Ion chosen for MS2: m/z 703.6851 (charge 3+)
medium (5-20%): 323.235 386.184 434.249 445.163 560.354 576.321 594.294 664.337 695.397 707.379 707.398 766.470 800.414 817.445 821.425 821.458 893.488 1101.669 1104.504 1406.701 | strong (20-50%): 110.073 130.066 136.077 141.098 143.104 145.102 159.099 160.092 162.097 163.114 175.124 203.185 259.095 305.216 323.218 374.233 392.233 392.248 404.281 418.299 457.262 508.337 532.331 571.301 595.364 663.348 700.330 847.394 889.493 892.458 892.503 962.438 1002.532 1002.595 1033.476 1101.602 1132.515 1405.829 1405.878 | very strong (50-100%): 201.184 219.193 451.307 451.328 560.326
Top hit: [+304.2054]-SPAFNALAAN[+0.9840]FENPNAR
Estimated confidence: high, 99%
Calculated monoisotopic mass: 2108.0594 Da
Share of listed intensity explained: 18%
Bonds covered: 10 of 16
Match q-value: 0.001
Taxon: Arachis hypogaea
Stretches of unproven order: P2-A3, A6-L7, N13-R17
Annotation: tag ion = 305.22, b1 = 392.25, a3 = 532.33, b3 = 560.33, y5 = 571.30, y6 = 700.33, b4 = 707.40, b5 = 821.46, y7 = 847.39, y8 = 962.44, y9 = 1033.48, y10 = 1104.50

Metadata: Origin (species): Arachis hypogaea. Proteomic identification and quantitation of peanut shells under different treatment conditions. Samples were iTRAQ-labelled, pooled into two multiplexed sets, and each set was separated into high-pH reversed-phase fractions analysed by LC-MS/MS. Recorded for this sample: run type: fraction series; material: shell; extract: high-pH reversed-phase peptide fraction; itraq channels: mixed treatment conditions. The peptides come from proteins digested with trypsin. MS instrument: TripleTOF 5600.